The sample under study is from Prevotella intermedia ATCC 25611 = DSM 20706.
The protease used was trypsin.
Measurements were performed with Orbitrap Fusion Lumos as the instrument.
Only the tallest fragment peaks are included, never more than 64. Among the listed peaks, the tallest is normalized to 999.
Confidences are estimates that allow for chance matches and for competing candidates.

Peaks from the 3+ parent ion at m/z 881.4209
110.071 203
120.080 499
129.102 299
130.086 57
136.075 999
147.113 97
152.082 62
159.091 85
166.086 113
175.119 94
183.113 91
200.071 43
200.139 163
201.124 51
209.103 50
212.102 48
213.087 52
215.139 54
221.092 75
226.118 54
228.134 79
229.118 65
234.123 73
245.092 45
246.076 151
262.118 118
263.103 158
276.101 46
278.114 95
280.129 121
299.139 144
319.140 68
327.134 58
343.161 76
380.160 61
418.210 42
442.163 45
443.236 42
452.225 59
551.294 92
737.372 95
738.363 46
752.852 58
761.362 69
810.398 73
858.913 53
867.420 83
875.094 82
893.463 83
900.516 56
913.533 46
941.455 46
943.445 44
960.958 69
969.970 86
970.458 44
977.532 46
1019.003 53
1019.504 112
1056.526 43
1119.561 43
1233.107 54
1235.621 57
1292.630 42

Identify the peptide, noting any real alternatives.
KDAHVWGVNLDGNNVNFGVYYNF
Assignment confidence: 99%
Close rivals: none in contention

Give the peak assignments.
y1: 166.086
y2: 280.129
b4: 452.225
b5: 551.294
b6: 737.372
b8: 893.463
b11: 1235.621
b12: 1292.630
b15++: 810.398
b16++: 867.420
b19++: 1019.003
y2-H2O: 262.118
y2-NH3: 263.103
b2-H2O: 226.118
b16-NH3++: 858.913
b18-NH3++: 960.958
int NL-CO: 200.139
int LD-CO: 201.124
int AH: 209.103
int NL: 228.134
int LD: 229.118
int YN: 278.114
int YY-CO: 299.139
int NFG: 319.140
int YY: 327.134
int NLD: 343.161
int VNFG: 418.210
immonium H: 110.071
immonium F: 120.080
immonium Y: 136.075
immonium W: 159.091
b19++ 13C: 1019.504